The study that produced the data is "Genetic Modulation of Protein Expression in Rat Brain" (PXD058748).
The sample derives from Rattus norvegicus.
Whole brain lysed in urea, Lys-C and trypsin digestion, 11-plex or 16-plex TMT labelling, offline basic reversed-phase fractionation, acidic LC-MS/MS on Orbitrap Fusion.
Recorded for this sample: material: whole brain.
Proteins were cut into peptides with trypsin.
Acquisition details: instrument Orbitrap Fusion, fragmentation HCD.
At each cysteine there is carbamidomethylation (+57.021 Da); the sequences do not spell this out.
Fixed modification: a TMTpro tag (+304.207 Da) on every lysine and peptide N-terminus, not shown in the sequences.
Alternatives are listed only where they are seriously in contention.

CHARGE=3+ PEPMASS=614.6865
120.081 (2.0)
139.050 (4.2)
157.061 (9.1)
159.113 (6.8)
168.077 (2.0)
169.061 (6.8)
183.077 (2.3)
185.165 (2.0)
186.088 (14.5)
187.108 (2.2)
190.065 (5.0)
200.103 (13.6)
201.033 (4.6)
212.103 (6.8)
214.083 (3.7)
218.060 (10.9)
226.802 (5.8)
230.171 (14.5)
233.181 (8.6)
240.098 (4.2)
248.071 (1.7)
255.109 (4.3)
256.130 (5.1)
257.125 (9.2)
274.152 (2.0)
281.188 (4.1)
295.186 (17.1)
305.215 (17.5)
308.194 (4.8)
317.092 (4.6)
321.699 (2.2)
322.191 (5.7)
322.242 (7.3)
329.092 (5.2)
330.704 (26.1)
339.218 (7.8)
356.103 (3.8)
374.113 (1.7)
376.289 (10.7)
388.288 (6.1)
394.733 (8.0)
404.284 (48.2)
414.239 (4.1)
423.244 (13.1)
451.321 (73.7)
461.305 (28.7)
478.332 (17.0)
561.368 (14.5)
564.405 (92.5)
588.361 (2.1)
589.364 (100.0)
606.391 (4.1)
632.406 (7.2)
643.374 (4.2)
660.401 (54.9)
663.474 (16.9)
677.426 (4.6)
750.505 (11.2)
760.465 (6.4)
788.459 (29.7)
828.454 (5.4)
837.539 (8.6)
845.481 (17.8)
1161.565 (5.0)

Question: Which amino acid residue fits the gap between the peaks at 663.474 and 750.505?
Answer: A gap of 87.031 fits serine (S), residue mass 87.032.

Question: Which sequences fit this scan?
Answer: VGQAQGCSSVLK, probability 99%

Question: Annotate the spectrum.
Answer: {"int(SV-CO)": 159.113, "int(GQ)": 186.088, "int(SV)": 187.108, "int(GC-CO)": 190.065, "int(QA)": 200.103, "int(GC)": 218.060, "int(CS)": 248.071, "int(GQA)": 257.125, "whole tag": 305.215, "a1": 376.289, "b1": 404.284, "y1": 451.321, "b2": 461.305, "a3": 561.368, "y2": 564.405, "b3": 589.364, "a4": 632.406, "b4-NH3": 643.374, "b4": 660.401, "y3": 663.474, "y4": 750.505, "a5": 760.465, "b5": 788.459, "b6-NH3": 828.454, "y5": 837.539, "b6": 845.481, "b9-H2O": 1161.565}

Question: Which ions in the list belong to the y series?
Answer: y1, y2, y3, y4 and y5.

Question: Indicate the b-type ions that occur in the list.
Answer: b1, b2, b3, b4, b5 and b6.

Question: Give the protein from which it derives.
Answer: Syntaphilin (Snph, B5DF41), residues 332 to 343.